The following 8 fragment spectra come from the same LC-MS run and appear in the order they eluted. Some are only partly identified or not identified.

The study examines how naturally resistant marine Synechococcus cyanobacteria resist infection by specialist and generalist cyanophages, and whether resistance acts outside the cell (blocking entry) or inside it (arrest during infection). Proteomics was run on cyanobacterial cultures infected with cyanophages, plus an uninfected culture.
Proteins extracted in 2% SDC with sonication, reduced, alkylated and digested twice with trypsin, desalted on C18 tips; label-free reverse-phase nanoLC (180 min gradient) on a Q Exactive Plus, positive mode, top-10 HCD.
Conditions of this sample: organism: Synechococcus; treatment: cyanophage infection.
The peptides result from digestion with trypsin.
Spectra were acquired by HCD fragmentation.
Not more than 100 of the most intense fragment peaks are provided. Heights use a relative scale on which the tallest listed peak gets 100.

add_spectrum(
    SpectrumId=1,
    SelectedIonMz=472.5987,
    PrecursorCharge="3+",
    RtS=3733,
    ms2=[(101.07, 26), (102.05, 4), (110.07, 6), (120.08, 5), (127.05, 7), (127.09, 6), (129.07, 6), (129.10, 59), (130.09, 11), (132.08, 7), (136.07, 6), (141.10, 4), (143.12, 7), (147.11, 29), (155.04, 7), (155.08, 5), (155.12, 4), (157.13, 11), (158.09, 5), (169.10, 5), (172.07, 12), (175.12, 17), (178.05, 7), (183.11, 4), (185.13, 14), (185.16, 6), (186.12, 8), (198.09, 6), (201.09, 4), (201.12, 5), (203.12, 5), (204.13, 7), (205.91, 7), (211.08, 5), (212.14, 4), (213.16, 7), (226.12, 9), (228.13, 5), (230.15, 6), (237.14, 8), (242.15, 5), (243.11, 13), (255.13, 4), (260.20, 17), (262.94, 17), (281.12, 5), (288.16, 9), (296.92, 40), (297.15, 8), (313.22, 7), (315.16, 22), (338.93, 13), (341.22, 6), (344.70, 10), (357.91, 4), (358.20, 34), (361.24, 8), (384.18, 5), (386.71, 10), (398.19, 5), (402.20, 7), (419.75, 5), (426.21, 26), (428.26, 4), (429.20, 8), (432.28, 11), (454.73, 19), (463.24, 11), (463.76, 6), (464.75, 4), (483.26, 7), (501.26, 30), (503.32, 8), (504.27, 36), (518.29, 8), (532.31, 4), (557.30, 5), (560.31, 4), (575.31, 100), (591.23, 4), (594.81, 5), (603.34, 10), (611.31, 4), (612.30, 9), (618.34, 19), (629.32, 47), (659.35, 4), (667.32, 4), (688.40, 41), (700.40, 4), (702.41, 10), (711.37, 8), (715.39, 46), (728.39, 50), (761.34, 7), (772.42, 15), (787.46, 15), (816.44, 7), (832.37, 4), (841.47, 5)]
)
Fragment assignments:
| m/z | ion |
|---|---|
| 147.11 | y1+ |
| 504.27 | y4+ |
| 575.31 | y5+ |
| 288.16 | y5++ |
| 688.40 | y6+ |
| 344.70 | y6++ |
| 787.46 | y7+ |
| 186.12 | b2+ |
| 402.20 | b4+ |
| 501.26 | b5+ |
| 629.32 | b6+ |
| 315.16 | b6++ |
| 728.39 | b7+ |
| 841.47 | b8+ |
| 129.10 | y1-H2O+ |
| 130.09 | y1-NH3+ |
| 557.30 | y5-H2O+ |
| 169.10 | b2-NH3+ |
| 384.18 | b4-H2O+ |
| 483.26 | b5-H2O+ |
| 611.31 | b6-H2O+ |
| 612.30 | b6-NH3+ |
| 711.37 | b7-NH3+ |
| 700.40 | a7+ |
| 242.15 | int IAG |
| 341.22 | int QVI |
| 101.07 | imm(Q) |
Peptide: KGDTVQVIAGK[Carbamidomethyl]DK
Certainty: toss-up
Next best: KGDTVQVIAGKD[Carbamidomethyl]K - long shot
Positional isomers that this scan does not fully resolve.

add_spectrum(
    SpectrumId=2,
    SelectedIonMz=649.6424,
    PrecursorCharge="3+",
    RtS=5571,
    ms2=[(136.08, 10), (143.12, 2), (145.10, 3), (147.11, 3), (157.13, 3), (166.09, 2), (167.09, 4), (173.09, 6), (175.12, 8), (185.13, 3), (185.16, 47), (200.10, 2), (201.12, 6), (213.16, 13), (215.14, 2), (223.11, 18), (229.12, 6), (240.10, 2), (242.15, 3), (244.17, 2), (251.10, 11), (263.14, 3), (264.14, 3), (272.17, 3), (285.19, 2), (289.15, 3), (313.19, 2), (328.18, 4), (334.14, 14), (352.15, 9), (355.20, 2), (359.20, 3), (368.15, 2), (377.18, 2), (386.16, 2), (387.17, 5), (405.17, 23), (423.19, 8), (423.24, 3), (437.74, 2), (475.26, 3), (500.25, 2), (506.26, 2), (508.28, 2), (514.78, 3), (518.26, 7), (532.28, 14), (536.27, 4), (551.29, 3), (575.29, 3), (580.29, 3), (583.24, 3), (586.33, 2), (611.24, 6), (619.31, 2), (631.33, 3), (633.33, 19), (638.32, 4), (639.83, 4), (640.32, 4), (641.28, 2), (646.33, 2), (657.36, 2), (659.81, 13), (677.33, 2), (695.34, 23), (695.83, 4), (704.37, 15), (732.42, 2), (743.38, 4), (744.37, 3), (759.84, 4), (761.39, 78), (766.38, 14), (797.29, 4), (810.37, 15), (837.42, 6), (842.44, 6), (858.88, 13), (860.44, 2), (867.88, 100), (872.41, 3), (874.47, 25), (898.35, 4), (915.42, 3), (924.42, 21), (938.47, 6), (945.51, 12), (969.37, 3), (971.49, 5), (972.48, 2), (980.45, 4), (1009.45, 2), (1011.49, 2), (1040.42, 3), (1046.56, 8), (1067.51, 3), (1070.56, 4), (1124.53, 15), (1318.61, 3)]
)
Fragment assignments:
| m/z | ion |
|---|---|
| 175.12 | y1+ |
| 423.24 | y3+ |
| 551.29 | y4+ |
| 638.32 | y5+ |
| 695.34 | y6+ |
| 766.38 | y7+ |
| 837.42 | y8+ |
| 938.47 | y9+ |
| 1067.51 | y10+ |
| 1124.53 | y11+ |
| 1318.61 | y12+ |
| 659.81 | y12++ |
| 759.84 | y14++ |
| 810.37 | y15++ |
| 867.88 | y16++ |
| 924.42 | y17++ |
| 213.16 | b2+ |
| 328.18 | b3+ |
| 1009.45 | b9+ |
| 677.33 | y6-H2O+ |
| 858.88 | y16-H2O++ |
| 915.42 | y17-H2O++ |
| 185.16 | a2+ |
| 145.10 | int TA-CO |
| 173.09 | int TA |
| 200.10 | int AAG |
| 201.12 | int ID-CO |
| 229.12 | int ID |
| 377.18 | int QTF |
Peptide: VIDTEAH[Carbamidomethyl]GETAAGSQTFR
Certainty: likely

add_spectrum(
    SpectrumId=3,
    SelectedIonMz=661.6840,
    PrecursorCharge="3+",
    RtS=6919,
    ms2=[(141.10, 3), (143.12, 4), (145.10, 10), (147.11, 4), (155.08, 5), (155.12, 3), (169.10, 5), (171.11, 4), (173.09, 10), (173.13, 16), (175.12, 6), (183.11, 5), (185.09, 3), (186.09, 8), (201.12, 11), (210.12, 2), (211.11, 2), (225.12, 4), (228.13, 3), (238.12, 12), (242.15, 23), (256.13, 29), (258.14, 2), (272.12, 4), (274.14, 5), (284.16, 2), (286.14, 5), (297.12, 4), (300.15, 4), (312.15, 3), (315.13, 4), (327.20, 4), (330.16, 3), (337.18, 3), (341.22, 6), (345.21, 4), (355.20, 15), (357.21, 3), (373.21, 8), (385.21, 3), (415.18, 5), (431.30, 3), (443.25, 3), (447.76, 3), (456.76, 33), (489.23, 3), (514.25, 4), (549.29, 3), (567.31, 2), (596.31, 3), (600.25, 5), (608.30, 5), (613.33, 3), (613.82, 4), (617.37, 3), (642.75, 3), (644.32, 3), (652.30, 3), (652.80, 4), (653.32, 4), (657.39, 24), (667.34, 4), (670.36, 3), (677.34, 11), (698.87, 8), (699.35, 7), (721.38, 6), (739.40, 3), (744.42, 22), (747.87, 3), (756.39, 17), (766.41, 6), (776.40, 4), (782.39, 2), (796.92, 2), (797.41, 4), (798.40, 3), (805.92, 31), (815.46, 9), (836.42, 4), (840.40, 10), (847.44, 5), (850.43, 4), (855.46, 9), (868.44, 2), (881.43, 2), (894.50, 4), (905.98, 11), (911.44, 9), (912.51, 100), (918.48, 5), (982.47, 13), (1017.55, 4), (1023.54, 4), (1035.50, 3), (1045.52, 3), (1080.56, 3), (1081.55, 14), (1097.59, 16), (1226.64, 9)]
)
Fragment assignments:
| m/z | ion |
|---|---|
| 147.11 | y1+ |
| 431.30 | y3+ |
| 657.39 | y5+ |
| 744.42 | y6+ |
| 815.46 | y7+ |
| 912.51 | y8+ |
| 456.76 | y8++ |
| 1097.59 | y10+ |
| 549.29 | y10++ |
| 1226.64 | y11+ |
| 613.82 | y11++ |
| 670.36 | y12++ |
| 698.87 | y13++ |
| 756.39 | y14++ |
| 805.92 | y15++ |
| 855.46 | y16++ |
| 905.98 | y17++ |
| 173.09 | b2+ |
| 274.14 | b3+ |
| 373.21 | b4+ |
| 644.32 | b7+ |
| 894.50 | y8-H2O+ |
| 447.76 | y8-H2O++ |
| 1023.54 | y9-NH3+ |
| 1080.56 | y10-NH3+ |
| 747.87 | y14-NH3++ |
| 796.92 | y15-H2O++ |
| 797.41 | y15-NH3++ |
| 155.08 | b2-H2O+ |
| 256.13 | b3-H2O+ |
| 355.20 | b4-H2O+ |
| 739.40 | b8-H2O+ |
| 868.44 | b9-H2O+ |
| 145.10 | a2+ |
| 345.21 | a4+ |
| 141.10 | int PA-CO |
| 143.12 | int GL-CO |
| 169.10 | int PA |
| 171.11 | int GL |
| 173.13 | int TV-CO |
| 183.11 | int TV-H2O |
| 185.09 | int SP |
| 186.09 | int GQ |
| 201.12 | int TV |
| 272.12 | int VDG |
| 286.14 | int DGL |
| 297.12 | int EGQ-H2O |
| 300.15 | int GLE |
| 315.13 | int EGQ |
| 385.21 | int VDGL |
| 667.34 | int PASPEK[Carbamidomethyl] |
Peptide: ATTVVDGLEGQPASPEK[Carbamidomethyl]VK
Certainty: likely

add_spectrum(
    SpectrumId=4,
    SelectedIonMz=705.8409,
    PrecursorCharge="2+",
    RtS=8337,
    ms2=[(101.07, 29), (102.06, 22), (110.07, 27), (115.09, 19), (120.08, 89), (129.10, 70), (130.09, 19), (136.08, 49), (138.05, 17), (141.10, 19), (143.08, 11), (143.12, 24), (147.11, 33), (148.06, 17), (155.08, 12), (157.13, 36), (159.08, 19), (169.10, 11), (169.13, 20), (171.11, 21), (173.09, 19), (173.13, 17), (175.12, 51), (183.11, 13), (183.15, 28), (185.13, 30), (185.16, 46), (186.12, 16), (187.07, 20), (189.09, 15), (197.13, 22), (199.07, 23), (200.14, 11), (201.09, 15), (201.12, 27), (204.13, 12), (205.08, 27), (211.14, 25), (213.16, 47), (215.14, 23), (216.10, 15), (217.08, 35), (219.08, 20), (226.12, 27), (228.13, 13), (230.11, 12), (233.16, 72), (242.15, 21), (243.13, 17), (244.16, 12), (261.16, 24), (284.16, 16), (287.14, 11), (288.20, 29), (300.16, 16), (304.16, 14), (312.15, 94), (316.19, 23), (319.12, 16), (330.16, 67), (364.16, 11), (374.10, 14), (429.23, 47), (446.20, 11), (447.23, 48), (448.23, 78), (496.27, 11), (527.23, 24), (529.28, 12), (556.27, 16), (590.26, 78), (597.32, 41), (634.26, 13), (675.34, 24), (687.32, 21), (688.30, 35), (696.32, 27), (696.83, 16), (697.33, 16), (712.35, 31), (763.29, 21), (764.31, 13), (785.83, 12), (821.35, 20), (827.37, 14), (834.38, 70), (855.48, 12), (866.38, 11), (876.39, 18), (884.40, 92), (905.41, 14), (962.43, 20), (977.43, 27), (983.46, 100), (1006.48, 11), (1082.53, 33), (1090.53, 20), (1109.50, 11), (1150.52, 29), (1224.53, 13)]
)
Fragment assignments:
| m/z | ion |
|---|---|
| 204.13 | y1+ |
| 364.16 | y2+ |
| 590.26 | y4+ |
| 834.38 | y6+ |
| 905.41 | y7+ |
| 962.43 | y8+ |
| 1150.52 | y10+ |
| 261.16 | b2+ |
| 186.12 | y1-H2O+ |
| 233.16 | a2+ |
| 696.83 | precursor-H2O++ |
| 102.06 | imm(E) |
| 120.08 | imm(F) |
| 697.33 | precursor-H2O++ M+1 |
Peptide: FISTGAPFPEC[Carbamidomethyl]K[Carbamidomethyl]
Certainty: toss-up
Next best: FISTGAPFPE[Carbamidomethyl]C[Carbamidomethyl]K - long shot
Positional isomers that this scan does not fully resolve.

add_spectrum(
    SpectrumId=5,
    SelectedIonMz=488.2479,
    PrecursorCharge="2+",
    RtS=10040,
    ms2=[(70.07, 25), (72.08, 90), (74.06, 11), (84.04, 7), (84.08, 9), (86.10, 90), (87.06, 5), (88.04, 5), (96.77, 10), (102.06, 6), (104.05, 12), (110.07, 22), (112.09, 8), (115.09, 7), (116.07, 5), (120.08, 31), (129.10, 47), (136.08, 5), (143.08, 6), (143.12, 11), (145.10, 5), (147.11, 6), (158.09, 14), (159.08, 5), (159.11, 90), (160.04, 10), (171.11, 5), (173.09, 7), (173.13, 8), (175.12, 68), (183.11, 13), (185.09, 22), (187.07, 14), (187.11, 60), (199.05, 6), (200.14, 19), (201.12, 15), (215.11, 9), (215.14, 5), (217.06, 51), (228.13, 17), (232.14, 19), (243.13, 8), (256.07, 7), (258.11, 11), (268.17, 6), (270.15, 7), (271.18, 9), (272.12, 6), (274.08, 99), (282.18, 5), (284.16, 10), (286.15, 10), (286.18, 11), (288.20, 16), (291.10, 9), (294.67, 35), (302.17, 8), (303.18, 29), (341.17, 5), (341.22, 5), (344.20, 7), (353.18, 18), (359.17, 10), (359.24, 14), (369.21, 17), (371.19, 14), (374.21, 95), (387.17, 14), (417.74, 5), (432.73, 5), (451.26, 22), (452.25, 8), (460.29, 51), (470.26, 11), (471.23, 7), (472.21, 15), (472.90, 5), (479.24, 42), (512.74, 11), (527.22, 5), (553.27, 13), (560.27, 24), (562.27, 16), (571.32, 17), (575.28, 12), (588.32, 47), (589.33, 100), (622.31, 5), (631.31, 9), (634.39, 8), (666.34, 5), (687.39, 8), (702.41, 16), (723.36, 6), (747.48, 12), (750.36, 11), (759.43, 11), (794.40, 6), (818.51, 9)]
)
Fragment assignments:
| m/z | ion |
|---|---|
| 175.12 | y1+ |
| 288.20 | y2+ |
| 359.24 | y3+ |
| 460.29 | y4+ |
| 589.33 | y5+ |
| 702.41 | y6+ |
| 759.43 | y7+ |
| 160.04 | b1+ |
| 217.06 | b2+ |
| 274.08 | b3+ |
| 387.17 | b4+ |
| 158.09 | y1-NH3+ |
| 271.18 | y2-NH3+ |
| 571.32 | y5-H2O+ |
| 199.05 | b2-H2O+ |
| 256.07 | b3-H2O+ |
| 359.17 | a4+ |
| 479.24 | precursor-H2O++ |
| 228.13 | int GGL |
| 268.17 | int TAI-H2O |
| 286.18 | int TAI |
| 74.06 | imm(T) |
| 84.04 | imm(E-H2O) |
| 86.10 | imm(L/I) |
| 102.06 | imm(E) |
| 104.05 | imm(M) |
| 112.09 | imm(R-NH3) |
Peptide: [Formyl]-MGGLETAIR
Certainty: very likely
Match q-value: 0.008
Order not fixed by the main ion series: none

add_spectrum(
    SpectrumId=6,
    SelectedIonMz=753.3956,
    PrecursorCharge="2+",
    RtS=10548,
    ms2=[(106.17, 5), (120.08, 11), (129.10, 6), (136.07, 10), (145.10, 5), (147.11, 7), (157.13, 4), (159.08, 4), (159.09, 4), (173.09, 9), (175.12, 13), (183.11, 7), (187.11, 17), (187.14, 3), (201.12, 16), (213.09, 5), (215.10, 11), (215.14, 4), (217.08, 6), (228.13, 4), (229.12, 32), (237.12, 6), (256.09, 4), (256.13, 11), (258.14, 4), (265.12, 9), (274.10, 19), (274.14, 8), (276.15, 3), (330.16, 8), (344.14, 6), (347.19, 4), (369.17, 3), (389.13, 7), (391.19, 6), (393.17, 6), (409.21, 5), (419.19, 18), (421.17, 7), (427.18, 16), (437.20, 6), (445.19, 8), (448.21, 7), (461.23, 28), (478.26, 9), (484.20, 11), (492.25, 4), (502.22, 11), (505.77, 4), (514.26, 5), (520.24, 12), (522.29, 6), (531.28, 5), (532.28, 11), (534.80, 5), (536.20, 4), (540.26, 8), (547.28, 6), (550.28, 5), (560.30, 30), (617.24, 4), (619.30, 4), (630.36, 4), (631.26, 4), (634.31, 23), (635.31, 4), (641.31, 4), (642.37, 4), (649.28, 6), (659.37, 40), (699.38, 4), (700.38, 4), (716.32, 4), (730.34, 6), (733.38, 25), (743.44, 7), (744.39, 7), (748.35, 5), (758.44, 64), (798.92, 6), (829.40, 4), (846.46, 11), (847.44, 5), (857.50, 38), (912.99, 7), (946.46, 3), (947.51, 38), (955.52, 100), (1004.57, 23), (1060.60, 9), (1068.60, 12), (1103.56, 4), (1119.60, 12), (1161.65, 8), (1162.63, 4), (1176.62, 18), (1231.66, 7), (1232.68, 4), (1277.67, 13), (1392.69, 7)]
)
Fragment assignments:
| m/z | ion |
|---|---|
| 147.11 | y1+ |
| 276.15 | y2+ |
| 347.19 | y3+ |
| 461.23 | y4+ |
| 560.30 | y5+ |
| 659.37 | y6+ |
| 758.44 | y7+ |
| 857.50 | y8+ |
| 1004.57 | y9+ |
| 1119.60 | y10+ |
| 1176.62 | y11+ |
| 1277.67 | y12+ |
| 1392.69 | y13+ |
| 229.12 | b2+ |
| 330.16 | b3+ |
| 649.28 | b6+ |
| 748.35 | b7+ |
| 129.10 | y1-H2O+ |
| 258.14 | y2-H2O+ |
| 369.17 | b4-H2O+ |
| 484.20 | b5-H2O+ |
| 730.34 | b7-H2O+ |
| 829.40 | b8-H2O+ |
| 201.12 | a2+ |
| 744.39 | precursor-H2O++ |
| 256.09 | int DTG-H2O |
| 274.10 | int DTG |
| 389.13 | int DTGD |
| 419.19 | int GDFV |
| 421.17 | int TGDF |
| 120.08 | imm(F) |
Peptide: LDTGDFVVVVNAEK
Certainty: near certain
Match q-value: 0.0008
Specificity: one end was not made by the enzyme
Order not fixed by the main ion series: none

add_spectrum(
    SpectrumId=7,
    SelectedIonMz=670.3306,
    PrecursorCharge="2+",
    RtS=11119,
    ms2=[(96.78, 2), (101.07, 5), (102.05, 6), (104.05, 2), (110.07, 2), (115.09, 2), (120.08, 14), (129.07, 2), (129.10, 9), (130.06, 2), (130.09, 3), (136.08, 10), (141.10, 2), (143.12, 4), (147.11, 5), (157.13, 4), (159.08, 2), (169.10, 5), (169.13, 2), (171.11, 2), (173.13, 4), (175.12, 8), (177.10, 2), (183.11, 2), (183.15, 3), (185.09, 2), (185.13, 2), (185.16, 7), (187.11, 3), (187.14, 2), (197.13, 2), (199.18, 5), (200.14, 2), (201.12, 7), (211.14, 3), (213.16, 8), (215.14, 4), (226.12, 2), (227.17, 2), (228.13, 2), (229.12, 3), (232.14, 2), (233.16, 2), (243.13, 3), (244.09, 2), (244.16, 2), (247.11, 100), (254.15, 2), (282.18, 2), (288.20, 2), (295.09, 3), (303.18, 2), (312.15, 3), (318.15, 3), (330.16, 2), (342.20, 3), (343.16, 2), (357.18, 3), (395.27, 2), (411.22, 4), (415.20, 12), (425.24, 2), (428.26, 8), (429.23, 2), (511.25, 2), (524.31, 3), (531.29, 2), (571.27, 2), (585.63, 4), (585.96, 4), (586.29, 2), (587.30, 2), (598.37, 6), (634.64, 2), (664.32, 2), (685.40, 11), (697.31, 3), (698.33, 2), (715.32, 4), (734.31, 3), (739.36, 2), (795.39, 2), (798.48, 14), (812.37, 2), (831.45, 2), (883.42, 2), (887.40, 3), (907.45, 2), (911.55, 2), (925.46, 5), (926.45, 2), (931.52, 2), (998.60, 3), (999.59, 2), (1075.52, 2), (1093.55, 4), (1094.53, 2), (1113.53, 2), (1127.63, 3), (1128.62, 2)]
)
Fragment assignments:
| m/z | ion |
|---|---|
| 247.11 | y2+ |
| 318.15 | y3+ |
| 415.20 | y4+ |
| 129.07 | b2+ |
| 228.13 | b3+ |
| 343.16 | b4+ |
| 571.27 | b6+ |
| 715.32 | b8+ |
| 812.37 | b9+ |
| 925.46 | b10+ |
| 1093.55 | b12+ |
| 697.31 | b8-H2O+ |
| 907.45 | b10-H2O+ |
| 101.07 | a2+ |
| 200.14 | a3+ |
| 282.18 | int IPA |
| 104.05 | imm(M) |
Peptide: AGVDLDGSPIPAPM
Certainty: near certain
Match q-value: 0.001
Specificity: one end was not made by the enzyme
Order not fixed by the main ion series: A1-G2, L5-D6, G7-S8, P13-M14

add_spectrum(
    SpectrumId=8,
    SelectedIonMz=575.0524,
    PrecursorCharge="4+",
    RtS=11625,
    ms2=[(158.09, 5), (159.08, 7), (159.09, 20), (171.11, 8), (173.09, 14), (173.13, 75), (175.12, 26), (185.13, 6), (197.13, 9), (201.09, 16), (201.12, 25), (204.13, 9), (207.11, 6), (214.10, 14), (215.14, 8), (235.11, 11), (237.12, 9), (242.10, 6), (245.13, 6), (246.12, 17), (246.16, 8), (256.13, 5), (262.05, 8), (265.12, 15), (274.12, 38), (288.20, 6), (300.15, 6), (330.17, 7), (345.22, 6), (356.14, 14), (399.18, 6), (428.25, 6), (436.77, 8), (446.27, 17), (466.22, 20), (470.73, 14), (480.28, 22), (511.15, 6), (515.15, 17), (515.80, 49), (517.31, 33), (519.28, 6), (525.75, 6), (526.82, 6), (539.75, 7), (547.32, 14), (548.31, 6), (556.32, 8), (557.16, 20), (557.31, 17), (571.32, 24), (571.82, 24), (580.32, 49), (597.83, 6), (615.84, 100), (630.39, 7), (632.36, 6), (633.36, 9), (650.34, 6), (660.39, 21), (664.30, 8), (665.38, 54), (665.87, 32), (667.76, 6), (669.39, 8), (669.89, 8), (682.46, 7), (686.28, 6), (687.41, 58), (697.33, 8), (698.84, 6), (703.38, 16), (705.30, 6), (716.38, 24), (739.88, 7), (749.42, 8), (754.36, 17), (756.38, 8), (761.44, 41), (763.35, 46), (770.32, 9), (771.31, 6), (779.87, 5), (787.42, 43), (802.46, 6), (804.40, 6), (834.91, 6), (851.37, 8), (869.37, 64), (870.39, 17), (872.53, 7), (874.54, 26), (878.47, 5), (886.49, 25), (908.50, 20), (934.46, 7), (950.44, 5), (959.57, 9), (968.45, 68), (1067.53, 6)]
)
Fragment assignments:
| m/z | ion |
|---|---|
| 175.12 | y1+ |
| 246.16 | y2+ |
| 345.22 | y3+ |
| 446.27 | y4+ |
| 517.31 | y5+ |
| 630.39 | y6+ |
| 687.41 | y7+ |
| 872.53 | y8+ |
| 436.77 | y8++ |
| 959.57 | y9+ |
| 480.28 | y9++ |
| 515.80 | y10++ |
| 580.32 | y11++ |
| 615.84 | y12++ |
| 665.38 | y13++ |
| 548.31 | y16+++ |
| 770.32 | b7+ |
| 869.37 | b8+ |
| 968.45 | b9+ |
| 1067.53 | b10+ |
| 158.09 | y1-NH3+ |
| 428.25 | y4-H2O+ |
| 571.32 | y11-H2O++ |
| 571.82 | y11-NH3++ |
| 886.49 | y17-H2O++ |
| 851.37 | b8-H2O+ |
| 950.44 | b9-H2O+ |
| 159.08 | int AS |
| 171.11 | int VA |
| 173.09 | int AT |
| 173.13 | int TV-CO |
| 185.13 | int IA |
| 201.09 | int AE |
| 201.12 | int TV |
| 300.15 | int VAE |
Peptide: GDTPHFDVVVAEASK[Carbamidomethyl]GIATVAR
Certainty: very likely
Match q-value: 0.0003
Order not fixed by the main ion series: G1-F6